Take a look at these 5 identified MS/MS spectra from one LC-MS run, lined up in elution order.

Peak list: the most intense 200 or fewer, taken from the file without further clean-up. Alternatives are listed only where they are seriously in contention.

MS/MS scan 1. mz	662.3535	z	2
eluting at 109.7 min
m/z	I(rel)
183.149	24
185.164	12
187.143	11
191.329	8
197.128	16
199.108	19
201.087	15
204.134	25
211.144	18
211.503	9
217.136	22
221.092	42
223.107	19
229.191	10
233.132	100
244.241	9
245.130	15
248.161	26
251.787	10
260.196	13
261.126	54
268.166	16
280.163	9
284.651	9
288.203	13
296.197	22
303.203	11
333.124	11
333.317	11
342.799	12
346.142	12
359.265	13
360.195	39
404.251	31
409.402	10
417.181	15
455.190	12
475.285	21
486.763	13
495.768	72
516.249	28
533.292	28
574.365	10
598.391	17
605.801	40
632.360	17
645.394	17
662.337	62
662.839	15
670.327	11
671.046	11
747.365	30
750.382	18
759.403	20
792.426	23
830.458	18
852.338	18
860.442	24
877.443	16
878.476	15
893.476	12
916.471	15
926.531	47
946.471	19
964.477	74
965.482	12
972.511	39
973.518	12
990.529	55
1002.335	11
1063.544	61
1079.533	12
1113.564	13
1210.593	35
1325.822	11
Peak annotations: y2 at 204.134, y3 at 303.203, y5 at 475.285, y7 at 645.394, y8 at 792.426, y9 at 893.476, y10 at 990.529, y10^2+ at 495.768, b2 at 221.092, y10-CH4SO at 926.531, y10-H2O at 972.511, y10-H2O^2+ at 486.763, internal-GIP at 268.166, internal-PTM[+15.9949] at 346.142, internal-PTM[+15.9949]A at 417.181, internal-PTM[+15.9949]AV at 516.249, y10-H2O isotope at 973.518
Candidates:
- YGIPTM[+15.9949]AVTAVGK, probability 99%
Apparently also in the isolation window: M[+15.9949]LVSNMVEGVTK [z=2] - y2 at 248.161, b2 at 261.126, b3 at 360.195, y4 at 404.251, y5 at 533.292, y6 at 632.360, y8 at 877.443, y9 at 964.477, y10 at 1063.544

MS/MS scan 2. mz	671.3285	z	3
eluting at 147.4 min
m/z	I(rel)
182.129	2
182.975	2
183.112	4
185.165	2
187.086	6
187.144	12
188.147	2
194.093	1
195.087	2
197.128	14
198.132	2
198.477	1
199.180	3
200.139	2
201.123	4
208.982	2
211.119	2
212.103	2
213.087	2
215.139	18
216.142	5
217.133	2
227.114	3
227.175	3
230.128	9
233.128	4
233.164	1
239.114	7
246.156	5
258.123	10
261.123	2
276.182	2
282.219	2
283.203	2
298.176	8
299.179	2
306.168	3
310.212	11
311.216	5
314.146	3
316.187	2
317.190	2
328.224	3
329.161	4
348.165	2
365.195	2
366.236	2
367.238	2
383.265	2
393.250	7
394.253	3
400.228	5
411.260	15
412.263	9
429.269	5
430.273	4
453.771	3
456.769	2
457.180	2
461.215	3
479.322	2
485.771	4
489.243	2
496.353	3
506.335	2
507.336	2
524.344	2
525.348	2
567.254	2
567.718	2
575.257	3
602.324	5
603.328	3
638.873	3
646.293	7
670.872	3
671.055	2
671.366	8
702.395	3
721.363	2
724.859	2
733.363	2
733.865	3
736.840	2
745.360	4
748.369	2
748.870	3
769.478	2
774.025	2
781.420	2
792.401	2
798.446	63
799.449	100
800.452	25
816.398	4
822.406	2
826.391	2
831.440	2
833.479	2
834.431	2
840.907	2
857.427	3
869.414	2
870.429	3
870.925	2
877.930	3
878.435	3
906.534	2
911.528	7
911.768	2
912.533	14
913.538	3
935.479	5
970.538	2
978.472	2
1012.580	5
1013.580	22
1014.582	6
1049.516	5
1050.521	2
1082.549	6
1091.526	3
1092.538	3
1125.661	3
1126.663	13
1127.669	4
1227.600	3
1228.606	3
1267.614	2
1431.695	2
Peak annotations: y2 at 227.114, y3 at 314.146, y4 at 461.215, y5 at 575.257, y6 at 646.293, y7 at 745.360, y8 at 816.398, y11 at 1091.526, y17^2+ at 877.930, b2 at 258.123, b3 at 329.161, b9 at 978.472, b10 at 1049.516, b12 at 1267.614, y17-NH3^2+ at 869.414, a2 at 230.128, y17^2+ isotope at 878.435, b10 isotope at 1050.521, y11 isotope at 1092.538
Candidates:
- AWAVLNHEGAFAVANFSAH, probability 90%
Apparently also in the isolation window: LTLTLPVINEAR [z=2] - b2 at 215.139, y2 at 246.156, b3 at 328.224, b4 at 429.269, y4 at 489.243, y5 at 602.324, y7 at 798.446, y8 at 911.528, y9 at 1012.580, y10 at 1125.661

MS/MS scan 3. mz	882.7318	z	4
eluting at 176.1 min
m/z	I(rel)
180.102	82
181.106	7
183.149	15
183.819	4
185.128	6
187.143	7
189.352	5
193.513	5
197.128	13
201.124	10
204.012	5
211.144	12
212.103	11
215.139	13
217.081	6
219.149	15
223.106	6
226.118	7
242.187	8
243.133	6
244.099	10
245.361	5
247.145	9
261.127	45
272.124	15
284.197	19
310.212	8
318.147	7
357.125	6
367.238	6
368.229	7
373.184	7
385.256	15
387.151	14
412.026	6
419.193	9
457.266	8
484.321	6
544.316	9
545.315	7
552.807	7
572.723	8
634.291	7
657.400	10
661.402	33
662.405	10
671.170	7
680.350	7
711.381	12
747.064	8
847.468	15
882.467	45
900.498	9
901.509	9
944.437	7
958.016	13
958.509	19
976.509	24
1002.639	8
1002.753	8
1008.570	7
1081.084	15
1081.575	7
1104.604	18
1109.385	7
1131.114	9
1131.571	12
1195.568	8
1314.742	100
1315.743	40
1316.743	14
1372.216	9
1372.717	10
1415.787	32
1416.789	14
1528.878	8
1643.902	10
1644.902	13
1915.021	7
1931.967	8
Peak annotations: y3 at 385.256, y5 at 661.402, y7 at 847.468, y8 at 976.509, y9 at 1104.604, y9^2+ at 552.807, y11 at 1314.742, y12 at 1415.787, y13 at 1528.878, y14 at 1643.902, y16^2+ at 900.498, y17 at 1915.021, y17^2+ at 958.016, y19^2+ at 1081.084, y25^2+ at 1372.216, b2 at 261.127, b5 at 544.316, b6 at 657.400, y3-NH3 at 368.229, b2-CH4SO at 197.128, b3-CH4SO at 310.212, internal-PL-CO at 183.149, internal-IT-CO at 187.143, internal-PL at 211.144, internal-PN at 212.103, internal-IT at 215.139, internal-VF-CO at 219.149, internal-IK at 242.187, internal-VF at 247.145, internal-VDG at 272.124, internal-LGL at 284.197, internal-M[+15.9949]LG at 318.147, internal-DGVD at 387.151, internal-FVDG at 419.193, y5 isotope at 662.405, y17^2+ isotope at 958.509, y11 isotope at 1315.743, y11 2nd isotope at 1316.743, y25^2+ isotope at 1372.717, y12 isotope at 1416.789, y14 isotope at 1644.902
Candidates:
- LM[+15.9949]LGLIKPNSGQVFVDGVDITPLKEADLYPIR, probability 99%

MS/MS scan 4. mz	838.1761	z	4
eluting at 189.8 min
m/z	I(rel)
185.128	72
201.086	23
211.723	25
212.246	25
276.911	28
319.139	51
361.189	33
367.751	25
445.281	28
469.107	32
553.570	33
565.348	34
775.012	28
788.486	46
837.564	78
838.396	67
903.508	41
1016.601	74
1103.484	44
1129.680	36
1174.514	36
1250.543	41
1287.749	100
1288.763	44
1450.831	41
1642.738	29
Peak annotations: y7 at 788.486, y8 at 903.508, y9 at 1016.601, y10 at 1129.680, y10^2+ at 565.348, y12 at 1287.749, y13 at 1450.831, b2 at 185.128, internal-AE at 201.086, internal-NGF at 319.139, y12 isotope at 1288.763
Candidates:
- IAENGFIEHEFFFGNFYGTLLDKTIDAIK, probability 90%

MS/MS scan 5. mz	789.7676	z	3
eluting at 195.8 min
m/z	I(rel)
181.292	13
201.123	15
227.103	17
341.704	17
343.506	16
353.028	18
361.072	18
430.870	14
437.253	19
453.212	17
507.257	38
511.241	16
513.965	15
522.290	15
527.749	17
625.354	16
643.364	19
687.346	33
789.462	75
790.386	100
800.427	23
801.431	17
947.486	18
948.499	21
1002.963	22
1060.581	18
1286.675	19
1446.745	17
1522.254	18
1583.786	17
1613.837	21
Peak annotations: y3 at 437.253, y5 at 687.346, y6 at 800.427, y7 at 947.486, y8 at 1060.581, y10 at 1286.675, b6 at 643.364, y4-NH3 at 507.257, b6-H2O at 625.354, a2 at 201.123, internal-PE at 227.103, y6 isotope at 801.431
Candidates:
- LDSITLLLPDPELFLYSYVR, probability 90%

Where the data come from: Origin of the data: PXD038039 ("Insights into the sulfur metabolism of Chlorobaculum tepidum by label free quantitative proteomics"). The sample derives from Chlorobaculum tepidum TLS. Conditions of this sample: material: whole cell lysate; time: 40 hours post incubation. The sample was digested using trypsin. Frag. method: HCD.